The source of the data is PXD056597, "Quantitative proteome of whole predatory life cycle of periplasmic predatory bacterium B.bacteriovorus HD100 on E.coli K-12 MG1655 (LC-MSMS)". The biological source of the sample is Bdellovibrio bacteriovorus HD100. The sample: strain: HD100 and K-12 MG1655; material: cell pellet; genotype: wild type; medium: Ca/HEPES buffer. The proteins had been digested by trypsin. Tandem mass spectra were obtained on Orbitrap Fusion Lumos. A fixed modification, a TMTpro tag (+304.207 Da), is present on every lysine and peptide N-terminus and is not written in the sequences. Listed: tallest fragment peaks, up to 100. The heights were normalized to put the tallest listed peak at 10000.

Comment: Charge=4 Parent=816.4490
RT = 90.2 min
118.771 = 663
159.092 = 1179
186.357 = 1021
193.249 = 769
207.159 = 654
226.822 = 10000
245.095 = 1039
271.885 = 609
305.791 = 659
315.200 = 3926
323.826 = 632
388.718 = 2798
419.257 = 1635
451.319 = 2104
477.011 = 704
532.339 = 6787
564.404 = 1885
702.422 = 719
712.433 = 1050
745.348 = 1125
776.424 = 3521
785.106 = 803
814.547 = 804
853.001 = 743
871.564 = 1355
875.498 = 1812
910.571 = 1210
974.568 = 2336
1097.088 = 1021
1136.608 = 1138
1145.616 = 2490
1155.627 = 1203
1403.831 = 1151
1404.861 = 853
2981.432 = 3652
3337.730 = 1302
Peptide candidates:
* NLPM(ox)VVPGWEDSTLGNIFTGHIIK (probable)
Chemical formula: C137[13C]14H238N32[15N]4O41S; Theoretical neutral mass: 3261.7717 Da; Error: -1.5 ppm; Intensity explained: 47%; Bonds covered: 11 of 23; From protein: Dys protein (dys, Q6MKN9); Protein's organism: Bdellovibrio bacteriovorus; Neutral mass: 3261.767 Da
Peak annotations: 451.319 y1, 564.404 y2, 814.547 y4, 871.564 y5, 1403.831 y10, 702.422 y10^2+, 853.001 y13^2+, 419.257 b1, 532.339 b2, 776.424 b4, 875.498 b5, 974.568 b6, 1136.608 y18-17^2+, 712.433 b4-64, 910.571 b6-64, 245.095 int. PM(ox), 159.092 W immonium